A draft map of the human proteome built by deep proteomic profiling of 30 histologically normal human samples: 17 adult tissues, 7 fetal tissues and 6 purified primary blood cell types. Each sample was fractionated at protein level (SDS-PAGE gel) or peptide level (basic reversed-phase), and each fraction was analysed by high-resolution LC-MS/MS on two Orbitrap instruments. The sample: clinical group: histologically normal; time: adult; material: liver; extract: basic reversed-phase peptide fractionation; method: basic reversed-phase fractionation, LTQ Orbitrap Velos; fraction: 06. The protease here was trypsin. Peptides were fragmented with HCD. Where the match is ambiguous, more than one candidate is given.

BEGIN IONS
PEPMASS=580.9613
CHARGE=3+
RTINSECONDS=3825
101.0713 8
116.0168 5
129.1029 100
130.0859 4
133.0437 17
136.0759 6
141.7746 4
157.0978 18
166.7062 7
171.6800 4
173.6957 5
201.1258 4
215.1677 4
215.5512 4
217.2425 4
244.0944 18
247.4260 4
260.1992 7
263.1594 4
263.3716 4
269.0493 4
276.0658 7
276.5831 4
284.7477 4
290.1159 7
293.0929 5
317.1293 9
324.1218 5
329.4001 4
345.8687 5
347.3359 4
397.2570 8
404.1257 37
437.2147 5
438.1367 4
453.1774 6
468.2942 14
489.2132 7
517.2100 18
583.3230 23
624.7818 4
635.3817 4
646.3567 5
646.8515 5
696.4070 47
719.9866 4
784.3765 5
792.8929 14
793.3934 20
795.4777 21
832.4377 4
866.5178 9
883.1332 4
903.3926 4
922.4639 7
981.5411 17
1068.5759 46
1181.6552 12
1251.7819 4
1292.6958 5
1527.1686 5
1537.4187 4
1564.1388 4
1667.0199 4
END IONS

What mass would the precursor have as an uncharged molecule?
From (m/z − 1.00728) × 3 we get 1739.862 Da.

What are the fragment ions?
260.1992 y2 +LK; 397.2570 y3 +H; 468.2942 y4 +A; 583.3230 y5 +D; 696.4070 y6 +L; 795.4777 y7 +V; 866.5178 y8 +A; 981.5411 y9 +D; 1068.5759 y10 +S; 1181.6552 y11 +I; 792.8929 y14^2 +C[Carbamidomethyl]DQ; 157.0978 b1 +[Carbamyl]-I; 317.1293 b2 +C[Carbamidomethyl]; 130.0859 y1-NH3; 1292.6958 y12-NH3; 646.3567 y12-H2O^2; 646.8515 y12-NH3^2; 784.3765 y14-NH3^2; 129.1029 a1; 201.1258 int(IS); 244.0944 int(DQ); 276.0658 int(C[Carbamidomethyl]D); 404.1257 int(C[Carbamidomethyl]DQ); 437.2147 int(LDAH); 517.2100 int(C[Carbamidomethyl]DQI); 101.0713 Q immonium; 133.0437 C(cam) immonium; 793.3934 y14^2 13C

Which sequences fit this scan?
[Carbamyl]-IC[Carbamidomethyl]DQISDAVLDAHLK
Match probability: 0.99

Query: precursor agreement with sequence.
Calculated m/z 580.9577 implies an error of +6.2 ppm.

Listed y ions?
y2, y3, y4, y5, y6, y7, y8, y9, y10, y11 and y14.

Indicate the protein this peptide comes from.
S-adenosylmethionine synthase isoform type-1 (MAT1A, Q00266), residues 33 to 47.

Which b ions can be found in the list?
b1 and b2.